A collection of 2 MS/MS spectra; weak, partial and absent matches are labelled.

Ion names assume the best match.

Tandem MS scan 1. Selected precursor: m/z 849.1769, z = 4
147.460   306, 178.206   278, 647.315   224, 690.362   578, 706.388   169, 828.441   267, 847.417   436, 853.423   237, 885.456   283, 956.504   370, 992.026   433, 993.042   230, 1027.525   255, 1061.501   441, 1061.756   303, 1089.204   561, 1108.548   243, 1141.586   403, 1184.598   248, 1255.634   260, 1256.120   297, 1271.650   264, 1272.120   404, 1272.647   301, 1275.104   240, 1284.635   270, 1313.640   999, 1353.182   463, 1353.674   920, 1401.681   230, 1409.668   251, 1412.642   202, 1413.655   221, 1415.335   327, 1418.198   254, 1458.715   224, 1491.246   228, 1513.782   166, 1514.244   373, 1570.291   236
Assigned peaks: y11 = 1313.64; c25++ isotope = 1353.67; z6 = 690.36; c25++ = 1353.18; c19++ = 992.03; c22++ = 1141.59; c9 = 956.50; c8 = 885.46; c7 = 828.44; c24++ = 1271.65; z23++ = 1255.63; c10 = 1027.53; z21++ = 1184.60; z7 = 853.42; z29++ = 1570.29; c27++ = 1491.25; c12++ = 647.32; z12 isotope = 1413.66; z12 = 1412.64
Proposed peptides:
1) THLQPSFGAAHELPLTPPADPSYPYEFSPVK | 90%
Monoisotopic mass: 3392.6717 Da
Mass error: +2.0 ppm
Intensity explained: 53%
Measured neutral mass: 3392.678 Da
Order not fixed by the main ion series: T1-H2, L3-F7, H11-E12, L13-A19, D20-S22, Y23-P24, E26-F27, S28-K31

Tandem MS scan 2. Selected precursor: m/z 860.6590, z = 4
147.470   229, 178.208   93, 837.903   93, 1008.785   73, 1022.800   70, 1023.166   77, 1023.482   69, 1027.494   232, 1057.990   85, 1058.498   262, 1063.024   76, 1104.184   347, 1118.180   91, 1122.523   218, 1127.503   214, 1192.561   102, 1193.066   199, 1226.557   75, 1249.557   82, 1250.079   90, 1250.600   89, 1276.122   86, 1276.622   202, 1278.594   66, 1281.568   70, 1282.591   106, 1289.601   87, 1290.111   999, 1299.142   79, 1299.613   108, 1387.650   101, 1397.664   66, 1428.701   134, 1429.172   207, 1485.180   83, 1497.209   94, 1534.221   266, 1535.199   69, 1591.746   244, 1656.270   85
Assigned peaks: c32+++ = 1104.18; c19++ = 1027.49; c23++ isotope = 1193.07; c28++ = 1428.70; c23++ = 1192.56; z14 = 1387.65; c29++ = 1497.21; z21++ = 1057.99; c25++ = 1299.14; c20++ = 1063.02; z24++ = 1226.56; z30+++ = 1022.80; c13 = 1397.66
Proposed peptides:
1) IEDLPTSESTVHAQEQSPSATASNVATSHSTEK | 70%
2) something unlisted | 30%
Measured neutral mass: 3438.607 Da

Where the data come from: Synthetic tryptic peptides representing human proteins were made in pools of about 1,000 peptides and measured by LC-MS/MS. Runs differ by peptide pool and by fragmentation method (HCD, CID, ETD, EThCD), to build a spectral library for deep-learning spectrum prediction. Sample details: run type: standard; material: synthetic tryptic peptide pool. Instrument: Orbitrap Fusion ETD; fragmentation: ETD. The sample consists of synthetic peptides.